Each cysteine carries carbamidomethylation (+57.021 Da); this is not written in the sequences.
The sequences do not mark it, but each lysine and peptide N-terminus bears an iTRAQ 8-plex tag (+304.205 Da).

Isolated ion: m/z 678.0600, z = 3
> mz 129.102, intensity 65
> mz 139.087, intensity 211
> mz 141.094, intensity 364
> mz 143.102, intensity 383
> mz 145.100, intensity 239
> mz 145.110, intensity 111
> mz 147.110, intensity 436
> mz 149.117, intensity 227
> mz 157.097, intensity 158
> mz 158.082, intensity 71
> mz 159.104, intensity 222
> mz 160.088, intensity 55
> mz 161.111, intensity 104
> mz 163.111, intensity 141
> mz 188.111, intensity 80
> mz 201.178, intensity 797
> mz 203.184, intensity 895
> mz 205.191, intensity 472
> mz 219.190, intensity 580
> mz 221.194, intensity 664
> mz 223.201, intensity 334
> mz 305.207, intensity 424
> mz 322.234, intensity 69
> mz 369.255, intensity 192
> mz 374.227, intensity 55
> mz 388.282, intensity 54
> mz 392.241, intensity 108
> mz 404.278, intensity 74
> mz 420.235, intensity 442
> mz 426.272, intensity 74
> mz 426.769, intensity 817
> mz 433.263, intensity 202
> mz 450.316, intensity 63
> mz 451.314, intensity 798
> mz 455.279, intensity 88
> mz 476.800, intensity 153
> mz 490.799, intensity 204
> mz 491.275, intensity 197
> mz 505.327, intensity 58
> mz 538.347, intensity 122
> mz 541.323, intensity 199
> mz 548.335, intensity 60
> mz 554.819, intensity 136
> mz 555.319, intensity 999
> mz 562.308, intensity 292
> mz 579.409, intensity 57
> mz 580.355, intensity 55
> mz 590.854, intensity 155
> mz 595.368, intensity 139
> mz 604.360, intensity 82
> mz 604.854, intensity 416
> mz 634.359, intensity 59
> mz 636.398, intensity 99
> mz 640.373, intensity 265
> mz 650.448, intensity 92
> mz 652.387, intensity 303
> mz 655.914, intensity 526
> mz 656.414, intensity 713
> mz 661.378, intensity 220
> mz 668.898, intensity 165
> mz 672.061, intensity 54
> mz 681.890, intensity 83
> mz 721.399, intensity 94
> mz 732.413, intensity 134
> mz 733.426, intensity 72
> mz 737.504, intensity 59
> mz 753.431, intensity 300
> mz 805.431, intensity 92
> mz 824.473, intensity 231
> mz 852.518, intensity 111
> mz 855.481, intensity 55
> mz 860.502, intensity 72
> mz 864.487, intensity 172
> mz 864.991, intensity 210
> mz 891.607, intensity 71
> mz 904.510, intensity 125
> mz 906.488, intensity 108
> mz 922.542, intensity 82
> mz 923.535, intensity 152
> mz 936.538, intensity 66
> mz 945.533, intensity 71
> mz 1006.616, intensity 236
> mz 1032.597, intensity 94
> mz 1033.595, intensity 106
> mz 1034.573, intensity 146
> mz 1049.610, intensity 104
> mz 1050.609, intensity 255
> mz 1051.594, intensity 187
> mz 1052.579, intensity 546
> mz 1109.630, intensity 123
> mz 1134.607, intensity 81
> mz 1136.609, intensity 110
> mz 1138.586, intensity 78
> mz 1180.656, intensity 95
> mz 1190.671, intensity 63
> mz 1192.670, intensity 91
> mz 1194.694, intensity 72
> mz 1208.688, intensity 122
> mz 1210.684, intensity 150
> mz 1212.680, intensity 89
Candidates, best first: {"KDGAEVATGGSK": 0.99}
Modified residues: only the fixed ones | Precursor error: -7.2 ppm | Explained intensity: 34% | Bond coverage: 11 of 11
Peaks accounted for:
| m/z | ion |
|---|---|
| 305.21 | whole tag |
| 369.26 | b1²⁺ |
| 426.77 | b2²⁺ |
| 451.31 | y1 |
| 455.28 | b3²⁺ |
| 490.80 | b4²⁺ |
| 538.35 | y2 |
| 555.32 | b5²⁺ |
| 562.31 | y9²⁺ |
| 595.37 | y3 |
| 604.85 | b6²⁺ |
| 640.37 | b7²⁺ |
| 652.39 | y4 |
| 672.06 | prec-H2O³⁺ |
| 681.89 | b8-H2O²⁺ |
| 737.50 | b1 |
| 753.43 | y5 |
| 824.47 | y6 |
| 852.52 | b2 |
| 923.54 | y7 |
| 1034.57 | y8-H2O |
| 1052.58 | y8 |
| 1109.63 | b5 |
| 1180.66 | y10 |
| 1190.67 | b6-H2O |
| 1208.69 | b6 |

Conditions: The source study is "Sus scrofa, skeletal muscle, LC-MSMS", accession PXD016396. Sample organism: Sus scrofa domesticus. Recorded for this sample: run type: fraction series; strain: Duroc x Landrace x Large White crossbred; material: longissimus dorsi skeletal muscle; multiplexed diets: control (1.31% lysine), lysine deficiency (0.83% lysine), lysine rescue, pooled reference; fraction: 8. The protein sample was treated with trypsin for digestion. Acquisition: HCD on Orbitrap Fusion.